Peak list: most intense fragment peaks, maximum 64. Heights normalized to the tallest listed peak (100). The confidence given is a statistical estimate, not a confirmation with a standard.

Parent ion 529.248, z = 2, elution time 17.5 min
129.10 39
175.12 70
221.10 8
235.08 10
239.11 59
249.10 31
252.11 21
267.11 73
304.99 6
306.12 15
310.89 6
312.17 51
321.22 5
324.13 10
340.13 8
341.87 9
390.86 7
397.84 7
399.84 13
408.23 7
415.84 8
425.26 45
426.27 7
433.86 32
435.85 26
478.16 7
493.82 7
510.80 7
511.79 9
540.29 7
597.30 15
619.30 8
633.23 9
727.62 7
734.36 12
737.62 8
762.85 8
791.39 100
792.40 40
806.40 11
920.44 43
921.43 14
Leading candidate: NHHELDHR
Chance of being right: 90%
Not ruled out: none
Mods: none; Calculated monoisotopic mass: 1056.4849 Da; Share of listed intensity explained: 19%; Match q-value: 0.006; Taxon: Rattus norvegicus; Stretches of unproven order: N1-H2, H3-E4, L5-D6
What each peak is:
y1	175.12
y2	312.17
b2	252.11
y6	806.40
b2-17	235.08
y4	540.29

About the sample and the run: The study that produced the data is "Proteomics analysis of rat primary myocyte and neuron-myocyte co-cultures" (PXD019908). Source organism: Rattus norvegicus. The peptides come from proteins digested with trypsin. Instrument = Q Exactive.